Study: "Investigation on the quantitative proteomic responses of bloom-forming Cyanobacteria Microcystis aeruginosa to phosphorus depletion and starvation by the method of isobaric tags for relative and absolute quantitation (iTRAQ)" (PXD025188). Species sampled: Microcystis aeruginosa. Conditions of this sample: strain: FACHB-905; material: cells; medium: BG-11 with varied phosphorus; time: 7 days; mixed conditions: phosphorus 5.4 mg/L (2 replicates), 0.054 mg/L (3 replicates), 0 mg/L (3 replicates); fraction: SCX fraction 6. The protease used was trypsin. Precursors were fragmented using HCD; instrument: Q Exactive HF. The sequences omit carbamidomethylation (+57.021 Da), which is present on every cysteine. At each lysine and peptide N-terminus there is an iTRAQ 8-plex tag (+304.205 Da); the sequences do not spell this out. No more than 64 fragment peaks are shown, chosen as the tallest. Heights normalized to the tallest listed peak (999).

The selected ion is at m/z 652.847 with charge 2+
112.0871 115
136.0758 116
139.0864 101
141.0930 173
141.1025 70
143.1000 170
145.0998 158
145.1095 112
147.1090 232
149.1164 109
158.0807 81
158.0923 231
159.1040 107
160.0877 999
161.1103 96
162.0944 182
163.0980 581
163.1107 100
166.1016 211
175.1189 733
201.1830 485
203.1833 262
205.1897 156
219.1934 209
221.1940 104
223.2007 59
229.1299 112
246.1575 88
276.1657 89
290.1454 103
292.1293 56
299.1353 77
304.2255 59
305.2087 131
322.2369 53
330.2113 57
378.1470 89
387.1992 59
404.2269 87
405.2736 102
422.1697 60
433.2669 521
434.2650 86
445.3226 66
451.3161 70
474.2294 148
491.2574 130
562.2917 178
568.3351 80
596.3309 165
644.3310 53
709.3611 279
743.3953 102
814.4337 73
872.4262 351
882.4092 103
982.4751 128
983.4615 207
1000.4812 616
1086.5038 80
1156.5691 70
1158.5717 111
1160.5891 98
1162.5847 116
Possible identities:
#1 QYFASGTAR (70%)
#2 QYFASGATR (30%)
The evidence is split between these peptides.
Ions assigned (top candidate):
ion	m/z
imm R-NH3	112.0871
imm Y	136.0758
y1-NH3	158.0923
y1	175.1189
y2-NH3	229.1299
y2	246.1575
y4-NH3	387.1992
y4	404.2269
a1	405.2736
b1	433.2669
y5-NH3	474.2294
y5	491.2574
y6	562.2917
a2	568.3351
b2	596.3309
precursor-NH3++	644.3310
y7	709.3611
b3	743.3953
b4	814.4337
y8	872.4262